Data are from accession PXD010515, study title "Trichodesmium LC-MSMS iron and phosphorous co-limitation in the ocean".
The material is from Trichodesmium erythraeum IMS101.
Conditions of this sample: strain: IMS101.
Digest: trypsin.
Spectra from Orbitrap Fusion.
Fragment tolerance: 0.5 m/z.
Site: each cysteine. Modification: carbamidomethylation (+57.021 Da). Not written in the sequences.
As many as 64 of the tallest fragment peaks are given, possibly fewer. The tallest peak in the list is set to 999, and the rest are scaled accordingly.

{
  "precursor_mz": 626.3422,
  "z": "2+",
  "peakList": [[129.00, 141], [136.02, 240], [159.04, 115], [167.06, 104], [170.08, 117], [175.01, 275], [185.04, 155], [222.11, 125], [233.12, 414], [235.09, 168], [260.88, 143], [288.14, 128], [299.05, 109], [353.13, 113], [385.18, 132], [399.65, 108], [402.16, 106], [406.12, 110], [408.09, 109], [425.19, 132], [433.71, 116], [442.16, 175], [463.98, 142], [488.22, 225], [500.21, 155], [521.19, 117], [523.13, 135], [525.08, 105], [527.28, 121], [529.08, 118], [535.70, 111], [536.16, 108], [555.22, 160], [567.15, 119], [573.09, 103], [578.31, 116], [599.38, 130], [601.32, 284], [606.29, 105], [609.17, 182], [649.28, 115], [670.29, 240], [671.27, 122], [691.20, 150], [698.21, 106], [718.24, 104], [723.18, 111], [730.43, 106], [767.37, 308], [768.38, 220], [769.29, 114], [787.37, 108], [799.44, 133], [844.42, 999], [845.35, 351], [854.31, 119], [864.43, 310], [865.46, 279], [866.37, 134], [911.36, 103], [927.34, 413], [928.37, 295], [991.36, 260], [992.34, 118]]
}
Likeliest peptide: FLM(+15.99)GGEISLLR (99%)
Modifications: oxidation on M3
Mass error: +0.4 ppm
Intensity explained: 30%
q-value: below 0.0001
From protein: ATPase (AAA+ superfamily)-like (Tery_3115, Q10ZS6)
Taxon: Trichodesmium erythraeum
Precursor neutral mass: 1250.670 Da
Order not shown by the fragments: F1-L2, S8-L9
Assigned peaks: 175.01 is y1, 233.12 is a2, 288.14 is y2, 408.09 is b3, 488.22 is y4, 601.32 is y5, 730.43 is y6, 787.37 is y7, 844.42 is y8, 845.35 is y8 iso1, 991.36 is y9, 992.34 is y9 iso1